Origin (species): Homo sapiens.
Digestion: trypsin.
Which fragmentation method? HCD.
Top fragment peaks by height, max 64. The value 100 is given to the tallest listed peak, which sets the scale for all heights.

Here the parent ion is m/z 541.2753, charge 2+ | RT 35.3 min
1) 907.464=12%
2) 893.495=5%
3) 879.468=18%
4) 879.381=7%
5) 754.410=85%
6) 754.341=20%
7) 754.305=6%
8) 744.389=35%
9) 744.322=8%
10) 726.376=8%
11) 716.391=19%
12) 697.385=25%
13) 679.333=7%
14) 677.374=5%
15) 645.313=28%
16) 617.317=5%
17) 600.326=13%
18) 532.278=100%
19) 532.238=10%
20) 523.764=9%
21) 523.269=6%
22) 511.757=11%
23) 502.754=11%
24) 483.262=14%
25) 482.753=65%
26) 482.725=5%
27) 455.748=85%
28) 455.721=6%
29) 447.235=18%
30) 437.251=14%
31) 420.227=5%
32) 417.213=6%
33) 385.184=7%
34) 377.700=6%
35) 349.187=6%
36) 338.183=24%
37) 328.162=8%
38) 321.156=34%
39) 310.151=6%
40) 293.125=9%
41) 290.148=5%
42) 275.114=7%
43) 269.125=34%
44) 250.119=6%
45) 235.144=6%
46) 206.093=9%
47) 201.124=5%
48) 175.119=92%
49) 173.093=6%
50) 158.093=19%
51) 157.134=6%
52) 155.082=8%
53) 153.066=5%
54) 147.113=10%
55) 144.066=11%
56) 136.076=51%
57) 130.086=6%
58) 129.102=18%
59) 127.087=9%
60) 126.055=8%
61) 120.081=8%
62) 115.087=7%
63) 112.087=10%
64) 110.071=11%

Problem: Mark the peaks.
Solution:
112.09  immonium R-NH3
127.09  GP-CO internal
136.08  immonium Y
144.07  a1
155.08  GP internal
158.09  y1-NH3
175.12  y1
310.15  b2-H2O
321.16  y2-NH3
328.16  b2
338.18  y2
349.19  y5++
377.70  y6++
385.18  b3
417.21  GPYV internal
420.23  y3-NH3
437.25  y3
447.24  y7-NH3++
455.75  y7++

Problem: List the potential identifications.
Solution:
* [Acetyl]-ERGPYVYR, probability 99%

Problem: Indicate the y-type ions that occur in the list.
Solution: y1, y2, y3, y5, y6 and y7.